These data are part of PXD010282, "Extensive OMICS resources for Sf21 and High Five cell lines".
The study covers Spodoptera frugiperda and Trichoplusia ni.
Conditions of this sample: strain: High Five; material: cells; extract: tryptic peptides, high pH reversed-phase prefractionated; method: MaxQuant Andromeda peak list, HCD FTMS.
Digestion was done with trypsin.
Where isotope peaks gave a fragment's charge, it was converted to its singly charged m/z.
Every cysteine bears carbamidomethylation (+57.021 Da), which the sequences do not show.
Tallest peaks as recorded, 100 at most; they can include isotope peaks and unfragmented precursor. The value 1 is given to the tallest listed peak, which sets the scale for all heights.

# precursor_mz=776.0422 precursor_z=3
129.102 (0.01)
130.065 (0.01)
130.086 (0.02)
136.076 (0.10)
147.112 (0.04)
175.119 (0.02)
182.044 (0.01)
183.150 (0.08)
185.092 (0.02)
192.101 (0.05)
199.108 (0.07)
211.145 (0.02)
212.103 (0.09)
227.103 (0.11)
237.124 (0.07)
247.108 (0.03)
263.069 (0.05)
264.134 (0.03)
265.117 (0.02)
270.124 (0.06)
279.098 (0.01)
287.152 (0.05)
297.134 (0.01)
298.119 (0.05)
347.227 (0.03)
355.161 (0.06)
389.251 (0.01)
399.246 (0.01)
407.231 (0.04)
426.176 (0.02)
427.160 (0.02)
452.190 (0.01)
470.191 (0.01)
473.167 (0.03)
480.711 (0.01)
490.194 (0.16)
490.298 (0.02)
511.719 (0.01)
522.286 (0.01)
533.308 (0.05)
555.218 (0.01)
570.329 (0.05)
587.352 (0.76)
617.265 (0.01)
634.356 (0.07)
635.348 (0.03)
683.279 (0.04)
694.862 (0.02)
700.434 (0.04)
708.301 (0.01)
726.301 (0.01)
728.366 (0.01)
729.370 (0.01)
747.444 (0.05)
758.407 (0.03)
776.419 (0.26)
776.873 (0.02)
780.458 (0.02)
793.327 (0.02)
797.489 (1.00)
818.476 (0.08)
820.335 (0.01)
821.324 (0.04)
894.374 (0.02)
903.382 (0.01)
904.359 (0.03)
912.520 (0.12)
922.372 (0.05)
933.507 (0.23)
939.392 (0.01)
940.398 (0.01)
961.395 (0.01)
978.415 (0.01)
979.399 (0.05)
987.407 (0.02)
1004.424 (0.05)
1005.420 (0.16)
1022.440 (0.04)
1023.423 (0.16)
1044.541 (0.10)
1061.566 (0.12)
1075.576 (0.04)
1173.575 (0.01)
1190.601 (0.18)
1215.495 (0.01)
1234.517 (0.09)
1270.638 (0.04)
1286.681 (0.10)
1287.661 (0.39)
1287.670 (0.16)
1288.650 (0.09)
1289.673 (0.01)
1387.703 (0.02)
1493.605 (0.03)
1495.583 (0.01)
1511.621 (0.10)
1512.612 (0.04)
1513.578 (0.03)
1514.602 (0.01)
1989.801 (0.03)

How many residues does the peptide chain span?
The peptide has 19 residues.

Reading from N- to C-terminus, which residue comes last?
Arginine, symbol R.

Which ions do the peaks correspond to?
136.076,immonium Y
175.119,y1
183.150,internal PI-28
199.108,internal TP
211.145,internal PI
212.103,internal PN
279.098,internal YD
287.152,a2
297.134,b2-18
298.119,b2-17
389.251,y3
399.246,y7^2
426.176,b3-18
427.160,b3-17
490.194,internal PNYD
490.298,y4
511.719,b8-18^2
555.218,b4-18
570.329,y5-17
587.352,y5
617.265,b10-18^2
683.279,b5-18
700.434,y6
780.458,y7-17
797.489,y7
820.335,b6-18
821.324,b6-17
912.520,y8
922.372,b7-17
939.392,b7
940.398,b7 isotope
1022.440,b8-18
1023.423,b8-17
1075.576,y9
1234.517,b10-17
1286.681,y11
1387.703,y12
1511.621,b12-18
1512.612,b12-18 isotope

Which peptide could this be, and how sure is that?
QWEEQHTTPNYDPIPTLTR - 99%

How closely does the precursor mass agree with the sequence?
Error in ppm: +0.9 (calculated m/z 776.0415).

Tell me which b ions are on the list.
b7.

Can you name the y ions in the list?
y1, y3, y4, y5, y6, y7, y8, y9, y11 and y12.